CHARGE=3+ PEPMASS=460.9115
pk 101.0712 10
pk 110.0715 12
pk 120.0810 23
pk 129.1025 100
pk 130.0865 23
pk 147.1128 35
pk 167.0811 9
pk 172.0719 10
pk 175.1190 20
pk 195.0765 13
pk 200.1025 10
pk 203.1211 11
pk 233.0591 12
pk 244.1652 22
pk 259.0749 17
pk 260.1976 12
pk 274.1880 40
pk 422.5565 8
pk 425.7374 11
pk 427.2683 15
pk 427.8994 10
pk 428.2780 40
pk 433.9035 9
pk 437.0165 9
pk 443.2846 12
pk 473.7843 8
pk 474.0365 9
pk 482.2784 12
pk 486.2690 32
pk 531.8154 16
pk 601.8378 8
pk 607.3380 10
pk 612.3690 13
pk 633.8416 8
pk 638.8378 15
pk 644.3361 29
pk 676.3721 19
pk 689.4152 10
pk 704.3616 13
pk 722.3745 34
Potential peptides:
1. NGM(+15.99)VLKPH(+57.02)FHK 0.40
2. NGM(+15.99)VLKPHFH(+57.02)K 0.30
Too few site-determining ions to place the modification firmly.
Measured neutral mass: 1379.713 Da
Ion assignments (best match): 110.0715 [imm. H], 120.0810 [imm. F], 129.1025 [y1-H2O], 130.0865 [y1-NH3], 147.1128 [y1], 172.0719 [b2], 425.7374 [y6^2], 482.2784 [y7^2], 531.8154 [y8^2], 633.8416 [y10^2], 722.3745 [y5]

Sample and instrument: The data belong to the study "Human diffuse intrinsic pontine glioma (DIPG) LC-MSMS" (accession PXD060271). The biological source of the sample is Homo sapiens. The study examines how H3.3K27M oncohistones drive CREB5/ID1 expression to sustain stem-like states in diffuse intrinsic pontine glioma (DIPG) cells, and how CREB5 works with the chromatin remodeler BRG1. This dataset is an anti-Flag immunoprecipitation mass spectrometry experiment in DIPG cells, comparing a Flag-tagged bait with an empty vector control. Sample details: material: cells; extract: anti-Flag immunoprecipitation. Proteolysis was carried out with trypsin. How were the spectra acquired? On Q Exactive HF, using HCD.